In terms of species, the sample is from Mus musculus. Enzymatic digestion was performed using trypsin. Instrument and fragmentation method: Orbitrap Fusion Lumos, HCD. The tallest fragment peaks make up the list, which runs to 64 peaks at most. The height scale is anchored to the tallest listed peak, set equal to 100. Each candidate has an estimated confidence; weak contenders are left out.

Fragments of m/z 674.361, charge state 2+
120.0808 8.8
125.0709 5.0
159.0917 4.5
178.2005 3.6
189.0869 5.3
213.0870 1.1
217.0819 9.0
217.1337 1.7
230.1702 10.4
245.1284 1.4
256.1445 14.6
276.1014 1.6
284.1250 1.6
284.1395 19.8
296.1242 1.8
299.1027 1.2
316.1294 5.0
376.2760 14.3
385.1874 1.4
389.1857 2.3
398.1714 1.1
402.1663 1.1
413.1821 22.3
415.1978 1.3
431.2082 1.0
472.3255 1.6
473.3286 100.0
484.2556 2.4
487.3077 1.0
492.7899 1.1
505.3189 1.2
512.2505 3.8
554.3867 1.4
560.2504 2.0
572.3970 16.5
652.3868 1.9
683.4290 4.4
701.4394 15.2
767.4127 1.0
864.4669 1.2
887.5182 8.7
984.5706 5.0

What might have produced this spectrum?
SEFPWEVPK(tmt)
Probability: 99%

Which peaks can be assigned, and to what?
120.0808: Imm-F, 159.0917: Imm-W, 189.0869: a2, 217.0819: b2, 217.1337: int. FP-28, 230.1702: tag ion, 245.1284: int. FP, 256.1445: int. PW-28, 284.1395: int. PW, 316.1294: int. WE, 376.2760: y1, 413.1821: int. PWE, 415.1978: int. WEV, 431.2082: int. FPW, 473.3286: y2, 492.7899: y6(2+), 512.2505: int. PWEV, 554.3867: y3-18, 560.2504: int. EFPW, 572.3970: y3, 683.4290: y4-18, 701.4394: y4, 887.5182: y5, 984.5706: y6

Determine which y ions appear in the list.
y1, y2, y3, y4, y5 and y6.

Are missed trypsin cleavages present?
None were missed.

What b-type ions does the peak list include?
b2.

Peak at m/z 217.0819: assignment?
m/z 217.0819 is due to b2, that is, the first 2 residues (SE), charge 1+.